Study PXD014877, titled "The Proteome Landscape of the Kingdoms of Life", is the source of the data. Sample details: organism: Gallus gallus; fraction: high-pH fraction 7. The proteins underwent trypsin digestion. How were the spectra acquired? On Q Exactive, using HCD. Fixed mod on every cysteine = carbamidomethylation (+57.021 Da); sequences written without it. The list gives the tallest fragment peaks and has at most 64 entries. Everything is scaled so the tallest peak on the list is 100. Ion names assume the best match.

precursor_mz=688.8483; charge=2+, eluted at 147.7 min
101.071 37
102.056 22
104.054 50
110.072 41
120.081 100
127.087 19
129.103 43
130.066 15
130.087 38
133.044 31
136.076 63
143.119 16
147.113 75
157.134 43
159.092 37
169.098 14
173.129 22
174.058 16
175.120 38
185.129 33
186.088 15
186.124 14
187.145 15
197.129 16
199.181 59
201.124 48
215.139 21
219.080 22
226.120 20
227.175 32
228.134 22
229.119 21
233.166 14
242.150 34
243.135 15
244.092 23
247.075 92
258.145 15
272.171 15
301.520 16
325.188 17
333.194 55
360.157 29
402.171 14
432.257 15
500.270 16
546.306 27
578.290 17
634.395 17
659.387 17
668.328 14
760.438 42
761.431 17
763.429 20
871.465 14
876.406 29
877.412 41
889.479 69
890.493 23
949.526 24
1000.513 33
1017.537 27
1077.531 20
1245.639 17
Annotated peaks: 147.11 y1 | 333.19 y2 | 432.26 y3 | 546.31 y4 | 659.39 y5 | 760.44 y6 | 889.48 y7 | 1017.54 y8 | 1245.64 y10 | 247.08 b2 | 360.16 b3 | 129.10 y1-H2O | 130.09 y1-NH3 | 871.47 y7-H2O | 1000.51 y8-NH3 | 500.27 y8-H2O++ | 219.08 a2 | 101.07 imm. Q | 102.06 imm. E | 104.05 imm. M | 159.09 imm. W
Sequence: MDLQETINVWK [very high]
PTMs: none
Elemental formula: C61H97N15O19S
Share of listed intensity explained: 41%
Cleavages seen: 10 of 10
Protein match: NADH dehydrogenase [ubiquinone] 1 alpha subcomplex subunit 6 (NDUFA6, A0A8V0Y3I0)
Protein positions: 112-122
Stretches of unproven order: none